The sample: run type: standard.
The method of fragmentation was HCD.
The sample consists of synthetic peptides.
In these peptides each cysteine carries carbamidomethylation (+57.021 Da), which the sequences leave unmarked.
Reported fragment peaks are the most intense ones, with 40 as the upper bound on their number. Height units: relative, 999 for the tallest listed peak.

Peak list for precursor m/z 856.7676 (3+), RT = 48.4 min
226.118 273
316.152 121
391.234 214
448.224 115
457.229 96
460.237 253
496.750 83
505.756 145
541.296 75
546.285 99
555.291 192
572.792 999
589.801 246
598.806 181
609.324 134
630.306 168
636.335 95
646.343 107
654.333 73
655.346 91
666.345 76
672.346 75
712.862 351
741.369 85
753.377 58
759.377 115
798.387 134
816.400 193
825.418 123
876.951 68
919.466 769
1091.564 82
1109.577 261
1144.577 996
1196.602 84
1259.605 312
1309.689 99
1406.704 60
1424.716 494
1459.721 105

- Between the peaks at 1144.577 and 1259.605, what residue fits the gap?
  Gap of 115.028 observed, consistent with residue mass 115.027 for aspartate (D).

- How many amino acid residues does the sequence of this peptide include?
  Number of residues: 23.

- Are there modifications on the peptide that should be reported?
  None.

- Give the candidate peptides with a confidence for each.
  EWSRISGPPVSLDPQPWSSAPFK (confidence 99%)

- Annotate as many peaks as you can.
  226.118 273 int. PQ
316.152 121 int. SLD
391.234 214 y3
448.224 115 b8-H2O++
457.229 96 b8++
460.237 253 y8++
496.750 83 b9-H2O++
505.756 145 b9++
541.296 75 unknown
546.285 99 b10-H2O++
555.291 192 b10++
572.792 999 y10++
589.801 246 b11-H2O++
598.806 181 b11++
609.324 134 int. PPVSLD
630.306 168 y11++
636.335 95 y6
646.343 107 b12-H2O++
654.333 73 b5-H2O
655.346 91 b12++
666.345 76 unknown
672.346 75 b5
712.862 351 b13++
741.369 85 b6-H2O
753.377 58 unknown
759.377 115 b6
798.387 134 b7-H2O
816.400 193 b7
825.418 123 b15++
876.951 68 y16++
919.466 769 y8
1091.564 82 b10-H2O
1109.577 261 b10
1144.577 996 y10
1196.602 84 b11
1259.605 312 y11
1309.689 99 b12
1406.704 60 b13-H2O
1424.716 494 b13
1459.721 105 y13

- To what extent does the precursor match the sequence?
  m/z calculated: 856.7676. Resulting error: 0.0 ppm.